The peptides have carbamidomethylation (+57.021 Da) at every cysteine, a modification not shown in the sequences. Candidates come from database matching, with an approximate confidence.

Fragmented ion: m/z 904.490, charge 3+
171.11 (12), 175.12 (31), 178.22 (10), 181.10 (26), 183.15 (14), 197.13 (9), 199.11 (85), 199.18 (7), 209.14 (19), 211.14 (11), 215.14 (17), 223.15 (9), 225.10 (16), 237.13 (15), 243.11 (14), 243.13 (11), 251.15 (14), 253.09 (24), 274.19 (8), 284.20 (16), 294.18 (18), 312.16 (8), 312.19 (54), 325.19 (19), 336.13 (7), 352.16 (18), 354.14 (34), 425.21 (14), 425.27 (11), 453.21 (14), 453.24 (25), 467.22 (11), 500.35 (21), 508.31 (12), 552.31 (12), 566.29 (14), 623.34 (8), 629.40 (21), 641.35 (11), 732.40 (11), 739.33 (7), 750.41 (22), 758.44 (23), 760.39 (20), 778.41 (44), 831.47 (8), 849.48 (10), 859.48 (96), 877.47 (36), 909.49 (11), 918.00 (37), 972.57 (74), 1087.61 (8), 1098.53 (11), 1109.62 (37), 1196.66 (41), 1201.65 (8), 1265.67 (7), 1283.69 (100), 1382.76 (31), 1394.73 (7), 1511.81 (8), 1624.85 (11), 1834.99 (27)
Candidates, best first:
- [Acetyl]-VGLLTDHVPLNQVSSHLTEELIVR (confidence 90%)
Modified residues: acetylation on the N-terminus; Explained intensity: 93%; Bond coverage: 19 of 23; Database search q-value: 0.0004; Precursor neutral mass: 2710.448 Da; Order taken from the database: V1-G2, T5-D6, P9-L10
Interpreted peaks: 171.11 is a2; 175.12 is y1; 181.10 is b2-18; 183.15 is internal PL-28; 197.13 is internal VP; 199.11 is b2; 209.14 is internal HV-28; 211.14 is internal PL; 215.14 is internal LT; 223.15 is internal HL-28; 225.10 is internal SH; 237.13 is internal HV; 243.11 is internal NQ; 243.13 is internal EL; 251.15 is internal HL; 253.09 is internal DH; 274.19 is y2; 284.20 is a3; 294.18 is b3-18; 312.19 is b3; 325.19 is internal PLN; 336.13 is internal TDH-18; 352.16 is internal DHV; 354.14 is internal TDH; 425.21 is internal SSHL; 425.27 is b4; 453.21 is internal TDHV; 453.24 is internal PLNQ; 467.22 is internal LTDH; 500.35 is y4; 508.31 is b5-18; 552.31 is internal PLNQV; 623.34 is b6-18; 629.40 is y5; 641.35 is b6; 750.41 is a7; 758.44 is y6; 760.39 is b7-18; 778.41 is b7; 849.48 is a8; 859.48 is y7; 877.47 is b8; 909.49 is y16-17^2+; 918.00 is y16^2+; 972.57 is y8; 1087.61 is b10; 1109.62 is y9; 1196.66 is y10; 1201.65 is b11; 1283.69 is y11; 1382.76 is y12; 1624.85 is y14; 1834.99 is y16

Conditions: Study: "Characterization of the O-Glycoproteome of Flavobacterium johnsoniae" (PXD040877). Material from Flavobacterium johnsoniae UW101 was analysed. Recorded for this sample: strain: UW101; material: soluble fraction; extract: SDS-PAGE gel bands, trypsin digest. Protease for the digest: trypsin. The instrument was Orbitrap Fusion Lumos.